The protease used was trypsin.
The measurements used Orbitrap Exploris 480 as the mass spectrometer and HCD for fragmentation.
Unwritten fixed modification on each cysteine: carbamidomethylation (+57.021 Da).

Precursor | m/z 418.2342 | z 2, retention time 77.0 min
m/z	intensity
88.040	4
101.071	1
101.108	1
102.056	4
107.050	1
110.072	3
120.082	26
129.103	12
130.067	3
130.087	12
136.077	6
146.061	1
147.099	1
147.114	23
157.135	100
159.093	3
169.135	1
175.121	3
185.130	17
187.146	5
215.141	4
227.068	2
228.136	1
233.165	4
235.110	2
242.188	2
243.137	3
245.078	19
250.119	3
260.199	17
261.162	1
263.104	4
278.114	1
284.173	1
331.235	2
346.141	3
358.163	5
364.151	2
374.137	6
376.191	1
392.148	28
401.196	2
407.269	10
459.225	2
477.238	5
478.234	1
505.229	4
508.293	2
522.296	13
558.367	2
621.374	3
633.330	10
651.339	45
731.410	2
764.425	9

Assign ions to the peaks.
88.040 imm D | 101.108 imm K | 102.056 imm E | 120.082 imm F | 129.103 y1-18 | 130.087 y1-17 | 147.114 y1 | 157.135 a2 | 185.130 b2 | 215.141 int LE-28 | 227.068 int ED-18 | 233.165 int FI-28 | 235.110 int DF-28 | 242.188 y2-18 | 243.137 int LE | 245.078 int ED | 260.199 y2 | 261.162 int FI | 263.104 int DF | 358.163 int LED | 374.137 int EDF-18 | 376.191 int DFI | 392.148 int EDF | 407.269 y3 | 505.229 int LEDF | 522.296 y4 | 633.330 y5-18 | 651.339 y5 | 764.425 y6

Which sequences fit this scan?
ALEDFIK [99%]

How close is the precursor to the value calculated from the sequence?
The error is +6.1 ppm relative to the theoretical m/z of 418.2316.